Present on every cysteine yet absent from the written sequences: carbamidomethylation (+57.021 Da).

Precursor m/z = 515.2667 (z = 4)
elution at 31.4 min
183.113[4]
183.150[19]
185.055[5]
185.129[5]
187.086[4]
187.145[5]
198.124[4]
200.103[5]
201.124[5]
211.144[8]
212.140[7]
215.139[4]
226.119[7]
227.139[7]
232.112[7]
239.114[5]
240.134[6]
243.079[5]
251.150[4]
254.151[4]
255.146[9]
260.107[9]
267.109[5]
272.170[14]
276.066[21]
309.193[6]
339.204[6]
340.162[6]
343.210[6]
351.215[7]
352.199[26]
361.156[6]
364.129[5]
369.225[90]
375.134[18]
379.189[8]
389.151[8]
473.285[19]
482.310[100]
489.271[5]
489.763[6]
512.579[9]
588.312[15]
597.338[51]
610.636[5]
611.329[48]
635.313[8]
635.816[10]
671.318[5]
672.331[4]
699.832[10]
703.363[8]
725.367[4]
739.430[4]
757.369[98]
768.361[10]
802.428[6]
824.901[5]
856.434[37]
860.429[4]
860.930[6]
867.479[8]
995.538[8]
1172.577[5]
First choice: [Delta:H(2)C(2)]-LAQALHEMREQHDAQVR
Chance of being right: 0.25
Precursor neutral mass: 2057.038 Da
Peak identities:
| m/z | ion |
|---|---|
| 473.29 | y4 |
| 183.15 | a2 |
| 588.31 | y5 |
| 699.83 | y11^2+ |
| 768.36 | y12^2+ |
| 635.82 | y10^2+ isotope |
| 512.58 | y12^3+ |
| 211.14 | b2 |
| 635.31 | y10^2+ |
| 860.93 | y14^2+ isotope |
| 339.20 | b3 |
| 824.90 | y13^2+ |
| 860.43 | y14^2+ |
| 725.37 | y6 |

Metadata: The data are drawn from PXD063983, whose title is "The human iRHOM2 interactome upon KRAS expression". The sample was taken from Homo sapiens. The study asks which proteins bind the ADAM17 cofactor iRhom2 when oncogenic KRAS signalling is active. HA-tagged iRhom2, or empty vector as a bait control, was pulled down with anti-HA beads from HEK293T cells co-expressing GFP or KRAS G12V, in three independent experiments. Recorded for this sample: material: cells (anti-HA immunoprecipitate); genotype: HA-iRhom2 wild type; treatment: KRAS G12V expression; medium: DMEM high glucose with 10% FBS; extract: anti-HA pull-down, on-bead tryptic digest. Proteins were subjected to digestion with trypsin. Run on Q Exactive, fragmented with HCD.